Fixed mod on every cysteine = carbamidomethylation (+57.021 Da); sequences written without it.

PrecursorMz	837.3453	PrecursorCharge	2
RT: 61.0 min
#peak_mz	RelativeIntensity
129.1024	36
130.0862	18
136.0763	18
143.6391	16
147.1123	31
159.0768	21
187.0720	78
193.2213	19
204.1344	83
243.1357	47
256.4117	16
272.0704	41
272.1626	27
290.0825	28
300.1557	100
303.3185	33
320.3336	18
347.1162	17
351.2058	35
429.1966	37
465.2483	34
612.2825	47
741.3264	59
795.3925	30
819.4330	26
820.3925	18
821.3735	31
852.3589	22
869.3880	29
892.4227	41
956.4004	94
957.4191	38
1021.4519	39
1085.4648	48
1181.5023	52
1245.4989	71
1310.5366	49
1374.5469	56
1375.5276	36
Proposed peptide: DAIECESQEM(+15.99)NFGK
Assignment confidence: secure, 99%
Close rivals: n/a
Modified residues: oxidation on M10
Monoisotopic mass: 1672.6709 Da
Share of listed intensity explained: 74%
Bonds covered: 12 of 13
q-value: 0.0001
Neutral mass: 1672.676 Da
Identified fragments: {"y1-H2O": 129.1024, "y1-NH3": 130.0862, "y1": 147.1123, "a2": 159.0768, "b2": 187.0720, "y2": 204.1344, "internal-IE": 243.1357, "internal-EC-H2O": 272.0704, "a3": 272.1626, "internal-EC": 290.0825, "b3": 300.1557, "y3": 351.2058, "b4": 429.1966, "y4": 465.2483, "y5": 612.2825, "y6": 741.3264, "y7-NH3": 852.3589, "y7": 869.3880, "y8-CH4SO": 892.4227, "y8": 956.4004, "y9": 1085.4648, "y10": 1245.4989, "y11-CH4SO": 1310.5366, "y11": 1374.5469}

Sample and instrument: The protein sample was treated with trypsin for digestion. Precursors were fragmented using HCD.